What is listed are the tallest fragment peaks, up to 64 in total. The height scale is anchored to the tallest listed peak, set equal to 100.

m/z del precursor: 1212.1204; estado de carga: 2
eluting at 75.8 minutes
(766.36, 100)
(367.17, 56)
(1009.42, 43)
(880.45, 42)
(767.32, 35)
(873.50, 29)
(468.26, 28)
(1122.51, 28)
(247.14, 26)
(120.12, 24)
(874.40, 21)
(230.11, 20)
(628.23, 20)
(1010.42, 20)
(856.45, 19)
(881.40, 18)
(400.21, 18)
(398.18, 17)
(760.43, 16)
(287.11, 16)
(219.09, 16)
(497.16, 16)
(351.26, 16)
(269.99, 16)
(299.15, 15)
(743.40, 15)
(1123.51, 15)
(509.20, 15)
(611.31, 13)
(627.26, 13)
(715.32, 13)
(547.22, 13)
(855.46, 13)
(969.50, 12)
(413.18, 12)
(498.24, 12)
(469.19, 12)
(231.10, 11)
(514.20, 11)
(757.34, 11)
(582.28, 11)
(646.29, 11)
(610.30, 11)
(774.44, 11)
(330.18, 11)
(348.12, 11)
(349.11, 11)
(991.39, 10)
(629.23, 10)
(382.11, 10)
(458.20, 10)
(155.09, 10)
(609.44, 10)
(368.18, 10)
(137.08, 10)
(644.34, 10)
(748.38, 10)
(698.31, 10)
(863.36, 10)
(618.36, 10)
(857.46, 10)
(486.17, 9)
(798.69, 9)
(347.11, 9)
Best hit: VFTQGLNILEWLENPSNTPDK(+8.01)
Confidence: 0.99
Runners-up: none close
Modifications: a heavy SILAC label on K21; Calculated mass: 2422.2260 Da; Precursor mass error: +0.1 ppm; Share of listed intensity explained: 64%; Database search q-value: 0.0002; Protein: Fatty acid synthase subunit beta (FAS1, P07149); Protein positions: 208-228; Protein's organism: Saccharomyces cerevisiae; Neutral mass: 2422.226 Da; Stretches of unproven order: V1-F2, Q4-L6, L9-W11, P15-S16, P19-D20
Annotation: 766.36: y7 | 367.17: y3 | 1009.42: y9 | 880.45: y8 | 767.32: y7 13C | 873.50: b8 | 468.26: y4 | 1122.51: y10 | 247.14: b2 | 120.12: immonium F | 874.40: b8 13C | 1010.42: y9 13C | 856.45: b8-NH3 | 881.40: y8 13C | 760.43: b7 | 219.09: a2 | 743.40: b7-NH3 | 1123.51: y10 13C | 855.46: b8-H2O | 969.50: b9-NH3 | 469.19: y4 13C | 582.28: y5 | 646.29: b6 | 330.18: b3-H2O | 348.12: b3 | 458.20: b4-H2O | 155.09: y1 | 368.18: y3 13C | 137.08: y1-H2O | 748.38: y7-H2O | 863.36: y8-NH3 | 618.36: a6 | 857.46: b8-NH3 13C

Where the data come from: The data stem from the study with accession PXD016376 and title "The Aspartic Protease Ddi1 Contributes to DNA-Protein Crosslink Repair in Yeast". Taxon: Saccharomyces cerevisiae. Recorded for this sample: material: chromatin fraction. The protease here was trypsin. The fragmentation method was HCD, and the measurements were made on Orbitrap Fusion. Fragment tolerance: 0.5 m/z.